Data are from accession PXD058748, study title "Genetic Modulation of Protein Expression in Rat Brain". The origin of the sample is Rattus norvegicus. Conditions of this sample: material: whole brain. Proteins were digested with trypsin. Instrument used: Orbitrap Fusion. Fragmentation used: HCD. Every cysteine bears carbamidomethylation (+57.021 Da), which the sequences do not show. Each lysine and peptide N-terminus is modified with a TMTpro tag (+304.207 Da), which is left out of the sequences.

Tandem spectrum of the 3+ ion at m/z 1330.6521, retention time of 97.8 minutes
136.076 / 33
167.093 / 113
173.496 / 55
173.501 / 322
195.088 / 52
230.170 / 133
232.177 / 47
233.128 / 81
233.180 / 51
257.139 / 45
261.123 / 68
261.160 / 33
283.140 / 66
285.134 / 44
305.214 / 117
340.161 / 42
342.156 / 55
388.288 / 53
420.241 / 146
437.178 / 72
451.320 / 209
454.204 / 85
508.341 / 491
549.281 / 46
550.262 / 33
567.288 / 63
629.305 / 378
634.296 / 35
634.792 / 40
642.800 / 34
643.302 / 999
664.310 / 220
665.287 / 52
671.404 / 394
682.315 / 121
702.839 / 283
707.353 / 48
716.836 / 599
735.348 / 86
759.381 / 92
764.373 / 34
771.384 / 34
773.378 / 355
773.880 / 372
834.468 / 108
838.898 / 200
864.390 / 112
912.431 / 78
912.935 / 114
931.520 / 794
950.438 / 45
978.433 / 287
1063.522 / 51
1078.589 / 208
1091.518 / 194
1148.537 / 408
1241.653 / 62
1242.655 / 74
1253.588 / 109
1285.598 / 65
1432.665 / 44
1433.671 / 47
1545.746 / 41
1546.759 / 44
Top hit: DEDAENLGHFIMFPANGNIDLMYFPYYGK
How sure: very strong
Mods: only the fixed ones; Elemental formula: C172[13C]14H267N37[15N]4O52S2; Calculated mass: 3988.9301 Da; Mass error: +1.1 ppm; Explained intensity: 81%; Backbone bonds with an ion: 20 of 28; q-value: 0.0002; Protein match: Sodium/potassium-transporting ATPase subunit beta-2 (Atp1b2, P13638); Protein positions: 205-233; Species: Rattus norvegicus; Measured neutral mass: 3988.934 Da
Peak labels:
136.076 / 33 (immonium Y)
167.093 / 113 (internal GH-CO)
173.496 / 55 (none)
173.501 / 322 (none)
195.088 / 52 (internal GH)
230.170 / 133 (none)
232.177 / 47 (none)
233.128 / 81 (internal PY-CO)
233.180 / 51 (none)
257.139 / 45 (internal HF-CO)
261.123 / 68 (internal PY)
261.160 / 33 (internal FI)
283.140 / 66 (internal PAN)
285.134 / 44 (internal HF)
305.214 / 117 (tag ion)
340.161 / 42 (internal PANG)
342.156 / 55 (internal GHF)
388.288 / 53 (none)
420.241 / 146 (b1+)
437.178 / 72 (none)
451.320 / 209 (y1+)
454.204 / 85 (internal PANGN)
508.341 / 491 (y2+)
549.281 / 46 (b2+)
550.262 / 33 (none)
567.288 / 63 (internal PANGNI)
629.305 / 378 (none)
634.296 / 35 (b9-H2O++)
634.792 / 40 (b9-NH3++)
642.800 / 34 (none)
643.302 / 999 (b9++)
664.310 / 220 (b3+)
665.287 / 52 (none)
671.404 / 394 (y3+)
682.315 / 121 (none)
702.839 / 283 (none)
707.353 / 48 (a4+)
716.836 / 599 (b10++)
735.348 / 86 (b4+)
759.381 / 92 (none)
764.373 / 34 (b11-H2O++)
771.384 / 34 (none)
773.378 / 355 (b11++)
773.880 / 372 (b11++ M+1)
834.468 / 108 (y4+)
838.898 / 200 (b12++)
864.390 / 112 (b5+)
912.431 / 78 (b13++)
912.935 / 114 (b13++ M+1)
931.520 / 794 (y5+)
950.438 / 45 (a6+)
978.433 / 287 (b6+)
1063.522 / 51 (a7+)
1078.589 / 208 (y6+)
1091.518 / 194 (b7+)
1148.537 / 408 (b8+)
1241.653 / 62 (y7+)
1242.655 / 74 (y7+ M+1)
1253.588 / 109 (none)
1285.598 / 65 (b9+)
1432.665 / 44 (b10+)
1433.671 / 47 (b10+ M+1)
1545.746 / 41 (b11+)
1546.759 / 44 (b11+ M+1)